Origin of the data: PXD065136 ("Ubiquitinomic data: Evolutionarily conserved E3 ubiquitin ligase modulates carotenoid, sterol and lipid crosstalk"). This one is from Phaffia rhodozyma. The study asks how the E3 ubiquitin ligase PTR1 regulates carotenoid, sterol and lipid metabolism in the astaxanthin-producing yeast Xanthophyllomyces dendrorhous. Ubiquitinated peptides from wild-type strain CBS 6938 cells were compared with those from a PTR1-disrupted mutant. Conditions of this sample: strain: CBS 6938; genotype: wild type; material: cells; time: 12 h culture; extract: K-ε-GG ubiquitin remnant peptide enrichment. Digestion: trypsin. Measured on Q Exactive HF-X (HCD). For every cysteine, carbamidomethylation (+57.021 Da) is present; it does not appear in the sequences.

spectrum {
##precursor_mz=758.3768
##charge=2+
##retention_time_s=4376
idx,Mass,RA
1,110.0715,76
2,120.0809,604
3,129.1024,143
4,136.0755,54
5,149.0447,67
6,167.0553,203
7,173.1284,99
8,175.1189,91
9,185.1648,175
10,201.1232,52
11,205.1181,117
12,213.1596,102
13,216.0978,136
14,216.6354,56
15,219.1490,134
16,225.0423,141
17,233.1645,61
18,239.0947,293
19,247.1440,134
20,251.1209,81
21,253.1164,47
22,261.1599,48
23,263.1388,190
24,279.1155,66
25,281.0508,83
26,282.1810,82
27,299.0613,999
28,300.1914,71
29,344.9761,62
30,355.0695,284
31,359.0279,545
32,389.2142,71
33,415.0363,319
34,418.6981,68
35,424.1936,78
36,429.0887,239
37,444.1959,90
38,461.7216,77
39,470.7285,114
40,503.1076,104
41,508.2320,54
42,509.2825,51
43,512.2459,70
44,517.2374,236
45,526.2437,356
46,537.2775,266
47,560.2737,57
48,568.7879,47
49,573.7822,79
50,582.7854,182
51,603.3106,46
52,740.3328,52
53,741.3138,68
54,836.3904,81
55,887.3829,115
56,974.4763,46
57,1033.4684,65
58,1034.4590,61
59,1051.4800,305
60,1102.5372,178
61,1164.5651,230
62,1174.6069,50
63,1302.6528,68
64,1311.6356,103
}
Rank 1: TNAHLPSDSQLFVS
Confidence: 99%
Elemental formula: C66H102N18O23 | Theoretical neutral mass: 1514.7365 Da | Intensity explained: 33% | Bond coverage: 7 of 13 | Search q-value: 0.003 | From protein: Fatty acid synthase complex subunit beta (A0A0F7SU12) | Position in protein: 390-403 | Taxon: Phaffia rhodozyma | Measured neutral mass: 1514.739 Da | Residues whose order the peaks leave open: T1-N2, A3-H4, P6-D8, S9-Q10, V13-S14
What each peak is:
110.0715 → H immonium
120.0809 → F immonium
205.1181 → y2
216.0978 → b2
418.6981 → b8(2+)
424.1936 → b4
509.2825 → a5
517.2374 → b10-H2O(2+)
526.2437 → b10(2+)
537.2775 → b5
573.7822 → b11-H2O(2+)
582.7854 → b11(2+)
836.3904 → b8
1033.4684 → b10-H2O
1034.4590 → b10-NH3
1051.4800 → b10
1164.5651 → b11
1311.6356 → b12